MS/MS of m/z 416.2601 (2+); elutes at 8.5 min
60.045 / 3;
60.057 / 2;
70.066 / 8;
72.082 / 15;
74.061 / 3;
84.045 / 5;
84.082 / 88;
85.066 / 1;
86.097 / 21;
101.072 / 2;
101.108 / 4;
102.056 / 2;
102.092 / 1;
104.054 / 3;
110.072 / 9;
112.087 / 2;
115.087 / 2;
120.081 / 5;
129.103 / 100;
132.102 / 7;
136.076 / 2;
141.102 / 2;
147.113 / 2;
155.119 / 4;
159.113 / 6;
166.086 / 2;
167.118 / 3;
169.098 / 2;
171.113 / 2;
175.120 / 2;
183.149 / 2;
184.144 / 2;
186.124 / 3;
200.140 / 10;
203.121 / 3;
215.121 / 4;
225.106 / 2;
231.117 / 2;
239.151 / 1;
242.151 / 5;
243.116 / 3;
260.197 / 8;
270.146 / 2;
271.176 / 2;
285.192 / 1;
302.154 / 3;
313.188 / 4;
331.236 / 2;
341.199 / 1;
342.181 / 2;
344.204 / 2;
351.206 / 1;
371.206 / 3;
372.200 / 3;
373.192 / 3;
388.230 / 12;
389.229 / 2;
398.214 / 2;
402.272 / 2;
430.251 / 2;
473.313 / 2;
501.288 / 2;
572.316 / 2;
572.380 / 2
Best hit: KMVAAAKL [near certain, 98%]
Calculated mass: 830.5048 Da; Mass error: +1.0 ppm; Explained intensity: 41%; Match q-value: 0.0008; Protein match: ATP synthase gamma chain (atpG, A0A0K2G6Y5); Location: 25-32; Species: Nitrospira moscoviensis; Specificity: one end was not made by the enzyme; Order taken from the database: K1-M2
Annotated peaks: {"immonium V": 72.082, "immonium K-NH3": 84.082, "immonium L/I": 86.097, "a1": 101.108, "immonium M": 104.054, "y1": 132.102, "b2-NH3": 243.116, "y2": 260.197, "y3": 331.236, "b3-H2O": 341.199, "b3-NH3": 342.181, "y4": 402.272, "b4": 430.251, "y5": 473.313, "b5": 501.288, "b6": 572.316, "y6": 572.380}

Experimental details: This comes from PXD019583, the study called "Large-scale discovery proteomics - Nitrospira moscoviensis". Biological source: Nitrospira moscoviensis. Experimental condition: strain: M-1; genome: NZ_CP011801.1; material: cells; medium: NOB mineral salts medium with nitrite; setting: membrane bioreactor, steady state; extract: membrane protein fraction (DDM solubilised). Digested with chymotrypsin. Instrument = Q Exactive.